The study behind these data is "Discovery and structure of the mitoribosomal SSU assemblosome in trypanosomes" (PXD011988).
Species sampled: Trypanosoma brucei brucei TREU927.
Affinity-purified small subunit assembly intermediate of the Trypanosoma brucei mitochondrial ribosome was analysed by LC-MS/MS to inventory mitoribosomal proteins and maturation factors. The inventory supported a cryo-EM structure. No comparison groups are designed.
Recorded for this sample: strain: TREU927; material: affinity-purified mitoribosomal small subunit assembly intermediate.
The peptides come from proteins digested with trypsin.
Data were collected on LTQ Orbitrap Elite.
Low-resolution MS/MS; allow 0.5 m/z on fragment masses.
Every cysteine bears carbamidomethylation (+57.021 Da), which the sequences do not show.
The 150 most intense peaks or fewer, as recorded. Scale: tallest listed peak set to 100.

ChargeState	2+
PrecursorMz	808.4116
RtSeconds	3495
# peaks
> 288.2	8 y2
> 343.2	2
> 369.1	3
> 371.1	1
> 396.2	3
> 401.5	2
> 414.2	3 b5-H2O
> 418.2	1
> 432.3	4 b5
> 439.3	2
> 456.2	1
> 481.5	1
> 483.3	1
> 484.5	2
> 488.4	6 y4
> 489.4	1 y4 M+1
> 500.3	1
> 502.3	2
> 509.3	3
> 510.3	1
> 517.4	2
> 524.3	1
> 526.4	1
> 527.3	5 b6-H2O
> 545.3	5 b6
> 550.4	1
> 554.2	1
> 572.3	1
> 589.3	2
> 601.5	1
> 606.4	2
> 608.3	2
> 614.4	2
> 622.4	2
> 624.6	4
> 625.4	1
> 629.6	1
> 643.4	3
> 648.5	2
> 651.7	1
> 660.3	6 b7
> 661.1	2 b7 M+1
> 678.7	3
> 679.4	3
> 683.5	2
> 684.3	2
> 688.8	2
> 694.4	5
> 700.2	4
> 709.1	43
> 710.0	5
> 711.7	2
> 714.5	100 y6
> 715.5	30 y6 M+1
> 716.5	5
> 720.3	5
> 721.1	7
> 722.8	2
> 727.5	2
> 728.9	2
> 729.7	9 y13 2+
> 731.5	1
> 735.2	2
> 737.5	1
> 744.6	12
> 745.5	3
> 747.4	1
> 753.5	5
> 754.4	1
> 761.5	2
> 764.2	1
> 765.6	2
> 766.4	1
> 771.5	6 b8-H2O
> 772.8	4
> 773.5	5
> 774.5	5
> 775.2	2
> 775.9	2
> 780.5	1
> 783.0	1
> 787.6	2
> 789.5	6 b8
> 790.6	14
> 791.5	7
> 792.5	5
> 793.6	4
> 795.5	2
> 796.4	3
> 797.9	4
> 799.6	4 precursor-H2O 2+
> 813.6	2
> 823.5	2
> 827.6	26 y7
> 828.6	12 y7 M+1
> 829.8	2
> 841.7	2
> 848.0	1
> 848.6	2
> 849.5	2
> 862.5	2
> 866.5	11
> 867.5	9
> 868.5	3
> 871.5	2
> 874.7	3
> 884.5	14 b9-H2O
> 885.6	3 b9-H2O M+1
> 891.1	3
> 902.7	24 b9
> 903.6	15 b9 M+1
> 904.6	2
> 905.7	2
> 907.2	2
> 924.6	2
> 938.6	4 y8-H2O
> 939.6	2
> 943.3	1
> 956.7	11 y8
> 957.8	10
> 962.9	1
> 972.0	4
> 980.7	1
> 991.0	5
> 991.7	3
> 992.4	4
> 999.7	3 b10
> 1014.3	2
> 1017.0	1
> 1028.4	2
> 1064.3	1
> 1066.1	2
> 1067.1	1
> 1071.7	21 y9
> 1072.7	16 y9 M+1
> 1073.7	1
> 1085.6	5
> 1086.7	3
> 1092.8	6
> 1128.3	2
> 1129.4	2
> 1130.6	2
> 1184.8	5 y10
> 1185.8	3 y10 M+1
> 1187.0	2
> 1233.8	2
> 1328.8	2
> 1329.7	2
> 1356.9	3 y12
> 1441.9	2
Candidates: {"ASTGDLDELPESLLR": "almost certain, 99%"}
Theoretical neutral mass: 1614.8101 Da | Precursor mass error: -0.9 ppm | Explained intensity: 49% | Cleavages seen: 10 of 14 | Organism: Trypanosoma brucei